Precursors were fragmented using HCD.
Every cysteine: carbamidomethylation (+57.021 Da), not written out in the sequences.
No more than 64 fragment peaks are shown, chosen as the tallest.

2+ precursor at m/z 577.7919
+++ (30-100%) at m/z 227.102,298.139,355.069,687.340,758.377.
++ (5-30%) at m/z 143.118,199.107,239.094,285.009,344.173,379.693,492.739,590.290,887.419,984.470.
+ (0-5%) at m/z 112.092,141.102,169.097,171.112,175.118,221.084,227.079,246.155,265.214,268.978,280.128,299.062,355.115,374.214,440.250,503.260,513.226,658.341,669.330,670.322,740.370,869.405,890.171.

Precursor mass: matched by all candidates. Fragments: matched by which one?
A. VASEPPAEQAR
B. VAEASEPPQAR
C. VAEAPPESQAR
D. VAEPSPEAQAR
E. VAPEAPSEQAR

Candidate E.

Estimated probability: 99%
Assigned peaks: 141.102 [internal AP-CO], 143.118 [a2], 169.097 [internal AP], 171.112 [b2], 175.118 [y1], 199.107 [internal PE-CO], 227.102 [internal PE], 246.155 [y2], 280.128 [internal APE-H2O], 298.139 [internal APE], 344.173 [y6^2+], 374.214 [y3], 379.693 [y7^2+], 492.739 [y9^2+], 503.260 [y4], 513.226 [internal PSEQA], 590.290 [y5], 669.330 [y6-H2O], 687.340 [y6], 740.370 [y7-H2O], 758.377 [y7], 869.405 [y8-H2O], 887.419 [y8], 984.470 [y9]